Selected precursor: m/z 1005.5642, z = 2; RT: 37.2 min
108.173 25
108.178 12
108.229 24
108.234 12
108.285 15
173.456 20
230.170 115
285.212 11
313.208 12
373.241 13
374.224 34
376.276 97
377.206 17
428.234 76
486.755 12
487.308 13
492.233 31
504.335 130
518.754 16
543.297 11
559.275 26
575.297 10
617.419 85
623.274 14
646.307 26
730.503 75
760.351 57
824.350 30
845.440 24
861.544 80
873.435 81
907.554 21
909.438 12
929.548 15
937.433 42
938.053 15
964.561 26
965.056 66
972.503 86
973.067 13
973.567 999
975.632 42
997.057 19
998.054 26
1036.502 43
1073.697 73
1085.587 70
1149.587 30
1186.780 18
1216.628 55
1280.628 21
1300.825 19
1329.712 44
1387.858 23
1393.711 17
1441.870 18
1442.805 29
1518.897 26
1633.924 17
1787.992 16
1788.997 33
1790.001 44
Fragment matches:
| m/z | ion |
|---|---|
| 376.28 | y1 |
| 504.34 | y2 |
| 617.42 | y3 |
| 730.50 | y4 |
| 861.54 | y5 |
| 1073.70 | y7 |
| 1186.78 | y8 |
| 1300.83 | y9 |
| 1387.86 | y10 |
| 1518.90 | y11 |
| 1633.92 | y12 |
| 377.21 | b1 |
| 492.23 | b2 |
| 623.27 | b3 |
| 824.35 | b5 |
| 937.43 | b6 |
| 1036.50 | b7 |
| 1149.59 | b8 |
| 1280.63 | b9 |
| 1393.71 | b10 |
| 487.31 | y2-NH3 |
| 428.23 | b2-CH4SO |
| 559.28 | b3-CH4SO |
| 646.31 | b4-CH4SO |
| 760.35 | b5-CH4SO |
| 873.44 | b6-CH4SO |
| 972.50 | b7-CH4SO |
| 1085.59 | b8-CH4SO |
| 1216.63 | b9-CH4SO |
| 1329.71 | b10-CH4SO |
| 1442.81 | b11-CH4SO |
| 909.44 | a6 |
| 973.57 | precursor-CH4SO++ |
| 997.06 | precursor-NH3++ |
| 230.17 | tag ion |
Putative IDs:
* [+229.1629]-M[+15.9949]DMSNIVLMLIQK[+229.1629] (0.99)
Modified residues: a TMT 6/10/11-plex tag on the N-terminus, oxidation on M1 and a TMT 6/10/11-plex tag on K13 | Elemental formula: C82[13C]8H158N18[15N]2O24S3 | Monoisotopic mass: 2009.1129 Da | Explained intensity: 82% | Organism: Homo sapiens | Precursor neutral mass: 2009.114 Da

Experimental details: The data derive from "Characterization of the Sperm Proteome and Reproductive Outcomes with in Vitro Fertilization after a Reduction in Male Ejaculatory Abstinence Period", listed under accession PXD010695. Organism: Homo sapiens. Conditions of this sample: material: sperm from semen; clinical group: normal. Proteolysis was carried out with trypsin. Mass spectrometer Orbitrap Fusion, fragmentation HCD.